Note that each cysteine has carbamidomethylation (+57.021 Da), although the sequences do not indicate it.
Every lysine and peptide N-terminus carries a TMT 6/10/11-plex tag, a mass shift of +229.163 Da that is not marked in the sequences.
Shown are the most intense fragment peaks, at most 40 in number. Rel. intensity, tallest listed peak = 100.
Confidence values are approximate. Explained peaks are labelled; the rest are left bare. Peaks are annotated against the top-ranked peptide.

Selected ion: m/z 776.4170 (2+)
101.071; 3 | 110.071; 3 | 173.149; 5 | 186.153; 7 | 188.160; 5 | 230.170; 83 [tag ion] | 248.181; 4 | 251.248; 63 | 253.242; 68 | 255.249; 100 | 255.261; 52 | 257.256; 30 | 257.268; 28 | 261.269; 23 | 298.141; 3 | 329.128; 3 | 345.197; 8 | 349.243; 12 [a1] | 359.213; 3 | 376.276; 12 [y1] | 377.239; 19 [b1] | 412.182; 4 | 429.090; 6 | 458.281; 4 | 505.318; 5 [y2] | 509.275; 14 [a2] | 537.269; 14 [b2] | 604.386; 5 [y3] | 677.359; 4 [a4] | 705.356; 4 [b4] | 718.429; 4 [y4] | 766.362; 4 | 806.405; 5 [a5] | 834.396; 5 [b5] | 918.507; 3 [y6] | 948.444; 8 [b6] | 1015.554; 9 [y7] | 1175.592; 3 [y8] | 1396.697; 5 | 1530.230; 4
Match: FCPAENVEK
Estimated confidence: 0.99
Close rivals: nothing close
Modified residues: only the fixed ones; Chemical formula: C63[13C]8H112N14[15N]2O20S; Calculated mass: 1550.8169 Da; Matched intensity: 32%; Bond coverage: 8 of 8; Protein match: Mitochondrial-processing peptidase subunit alpha (A0A3Q2DGG2); Position in protein: 197-205; Taxon: Cyprinodon variegatus; Observed mass: 1550.819 Da; Order not fixed by the main ion series: none

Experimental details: Species of origin: Cyprinodon variegatus. Conditions of this sample: run type: fraction series; material: liver; sex: male; TMT mix: 5 ethinyl estradiol 100 ng/L pools and 5 solvent control (DMSO) pools; time: 7 days exposure. Digestion: trypsin. Note that the instrument was LTQ Orbitrap Elite.